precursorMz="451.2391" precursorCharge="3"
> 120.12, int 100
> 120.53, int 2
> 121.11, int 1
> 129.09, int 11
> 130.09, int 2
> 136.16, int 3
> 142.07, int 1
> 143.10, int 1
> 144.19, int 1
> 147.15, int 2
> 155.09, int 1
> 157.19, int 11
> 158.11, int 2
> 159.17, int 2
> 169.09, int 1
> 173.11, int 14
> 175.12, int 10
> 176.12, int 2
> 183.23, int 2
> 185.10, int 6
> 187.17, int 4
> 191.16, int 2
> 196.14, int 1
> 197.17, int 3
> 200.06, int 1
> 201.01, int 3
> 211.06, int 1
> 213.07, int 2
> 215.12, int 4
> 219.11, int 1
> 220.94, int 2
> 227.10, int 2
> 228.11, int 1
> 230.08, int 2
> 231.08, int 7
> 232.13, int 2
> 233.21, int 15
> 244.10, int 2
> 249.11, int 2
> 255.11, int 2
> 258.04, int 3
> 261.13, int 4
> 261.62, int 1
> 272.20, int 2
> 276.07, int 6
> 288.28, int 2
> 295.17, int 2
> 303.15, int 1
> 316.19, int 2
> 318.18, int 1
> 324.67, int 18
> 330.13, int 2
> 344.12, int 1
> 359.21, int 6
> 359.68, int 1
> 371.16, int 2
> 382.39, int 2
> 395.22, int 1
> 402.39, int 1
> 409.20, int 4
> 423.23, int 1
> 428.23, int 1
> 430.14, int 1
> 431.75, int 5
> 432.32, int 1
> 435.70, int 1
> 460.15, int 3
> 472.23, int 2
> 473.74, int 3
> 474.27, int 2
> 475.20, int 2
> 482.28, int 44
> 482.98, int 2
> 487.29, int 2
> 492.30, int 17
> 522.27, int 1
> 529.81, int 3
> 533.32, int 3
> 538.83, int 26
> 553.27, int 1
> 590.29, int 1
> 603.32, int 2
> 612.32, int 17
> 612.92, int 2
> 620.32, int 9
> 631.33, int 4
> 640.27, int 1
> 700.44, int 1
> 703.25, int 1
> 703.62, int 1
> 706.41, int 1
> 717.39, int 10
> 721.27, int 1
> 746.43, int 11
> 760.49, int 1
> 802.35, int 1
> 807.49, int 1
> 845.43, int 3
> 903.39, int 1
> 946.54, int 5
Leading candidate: GAFLTVDRPYGR
Conf.: near certain, 99%
PTMs: none; Matched intensity: 59%; Backbone bonds with an ion: 7 of 11; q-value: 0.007; Taxon: Prymnesium parvum; Order not shown by the fragments: G1-A2, V6-D7, P9-G11
Peak annotations:
120.12 → Imm-F
129.09 → b2
136.16 → Imm-Y
157.19 → y1-H2O
175.12 → y1
215.12 → y2-NH3
258.04 → b3-H2O
276.07 → b3
324.67 → y5++
431.75 → y7++
474.27 → y4-H2O
482.28 → y8++
492.30 → y4
538.83 → y9++
612.32 → y10++
631.33 → y5-NH3
746.43 → y6-NH3

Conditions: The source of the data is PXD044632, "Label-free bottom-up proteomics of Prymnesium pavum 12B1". Source organism: Prymnesium parvum. Conditions of this sample: strain: 12B1; material: lyophilized cell pellet; extract: tryptic peptides (urea/SDS lysate). The digest was prepared with trypsin. Setup: Orbitrap Fusion, HCD. Fragment m/z values are accurate only to about 0.5.